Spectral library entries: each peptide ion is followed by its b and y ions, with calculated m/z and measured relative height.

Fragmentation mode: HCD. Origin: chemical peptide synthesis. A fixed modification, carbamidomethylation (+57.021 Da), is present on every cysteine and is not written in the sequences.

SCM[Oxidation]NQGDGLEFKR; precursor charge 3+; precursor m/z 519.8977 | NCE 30
175.119 24 y1
225.645 6 y3++
248.070 54 b2
290.166 4 y4++
303.214 11 y2
346.708 9 y5++
375.219 51 y6++
395.105 8 b3
432.732 8 y7++
450.282 40 y3
461.243 37 y8++
509.148 9 b4
525.272 18 y9++
579.325 65 y4
582.294 54 y10++
637.207 5 b5
655.812 100 y11++
692.409 9 y5
735.827 10 y12++
749.430 32 y6
809.255 2 b7
864.457 14 y7
866.277 5 b8
921.479 35 y8
1049.537 7 y9
1163.580 2 y10

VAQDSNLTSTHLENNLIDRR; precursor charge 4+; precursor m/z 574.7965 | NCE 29
166.114 23 y2++
171.113 36 b2
175.119 5 y1
299.171 5 b3
331.220 9 y2
414.198 2 b4
427.234 5 y10+++
446.247 2 y3
450.754 4 y7++
460.916 4 y11+++
489.927 11 y12+++
515.275 2 y8++
523.609 20 y13+++
561.304 11 y14+++
571.817 10 y9++
599.318 5 y15+++
628.329 16 y16+++
640.347 17 y10++
666.672 24 y17+++
690.871 12 y11++
709.358 8 y18+++
728.357 2 b7
733.037 6 y19+++
734.387 54 y12++
784.911 100 y13++
841.453 30 y14++
898.474 15 y15++
941.990 29 y16++
999.504 37 y17++

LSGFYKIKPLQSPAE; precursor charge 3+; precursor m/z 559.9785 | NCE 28
148.060 100 y1
201.123 29 b2
219.098 12 y2
258.145 4 b3
316.150 34 y3
348.689 1 b6++
403.182 11 y4
405.213 7 b4
435.240 1 y8++
469.279 1 b8++
517.805 1 b9++
531.241 1 y5
555.830 1 y10++
568.277 4 b5
574.347 1 b10++
637.361 4 y11++
638.377 4 b11++
681.893 30 b12++
696.372 5 b6
710.895 2 y12++
730.419 8 b13++
739.406 26 y13++
741.378 7 y7
765.938 44 b14++
782.922 35 y14++
809.456 5 b7
869.473 3 y8
937.551 2 b8
982.557 2 y9
1034.603 1 b9
1110.652 1 y10
1147.687 1 b10
1273.715 1 y11
1275.746 1 b11
1362.778 1 b12

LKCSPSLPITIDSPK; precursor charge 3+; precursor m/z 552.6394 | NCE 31
147.113 5 y1
242.186 4 b2
244.166 19 y2
245.128 1 b4++
293.655 1 b5++
330.682 1 y6++
331.198 20 y3
337.171 3 b6++
387.224 1 y7++
393.713 4 b7++
402.217 3 b3
435.750 88 y8++
442.239 12 b8++
446.225 16 y4
489.249 6 b4
492.292 2 y9++
498.781 1 b9++
549.305 1 b10++
559.309 17 y5
584.335 2 y11++
586.302 2 b5
660.356 100 y6
673.334 29 b6
707.866 1 y13++
771.913 2 y14++
773.440 30 y7
786.418 29 b7
870.493 64 y8
883.471 1 b8
983.577 1 y9
996.555 1 b9
1070.609 1 y10
1167.662 1 y11

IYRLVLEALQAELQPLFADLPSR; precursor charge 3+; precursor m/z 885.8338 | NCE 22
277.155 9 b2
359.204 22 y3
472.288 7 y4
508.282 38 y9++
572.311 14 y10++
587.315 3 y5
600.361 15 b10++
635.880 14 b11++
645.408 6 b5
658.352 14 y6
700.401 42 b12++
728.893 5 y13++
756.943 32 b13++
805.420 8 y7
820.972 34 b14++
869.499 6 b15++
958.572 11 b8
1015.557 100 y9
1071.656 9 b9
1092.607 6 b19++
1143.616 26 y10
1190.173 5 y21++
1199.715 7 b10
1256.700 11 y11
1385.742 7 y12
1399.794 7 b12
1640.937 8 b14

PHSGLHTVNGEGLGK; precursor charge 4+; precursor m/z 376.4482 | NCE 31
147.113 29 y1
159.113 6 y3++
187.624 3 y4++
204.134 100 y2
235.119 50 b2
244.126 2 b7+++
315.161 32 b6++
315.163 32 b9+++
317.218 22 y3
322.151 5 b3
334.170 2 b10+++
365.685 44 b7++
374.240 83 y4
415.219 16 b8++
469.244 3 y14+++
472.241 16 b9++
500.752 29 b10++
503.282 4 y5
629.315 8 b6
730.363 4 b7

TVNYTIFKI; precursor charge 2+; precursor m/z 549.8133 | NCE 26
132.102 3 y1
201.123 39 b2
260.197 10 y2
315.166 10 b3
407.265 10 y3
449.755 2 y7++
478.230 2 b4
484.266 1 b8++
499.289 1 y8++
520.349 5 y4
579.277 1 b5
621.397 14 y5
692.361 1 b6
784.460 14 y6
839.430 1 b7
898.503 100 y7
997.572 3 y8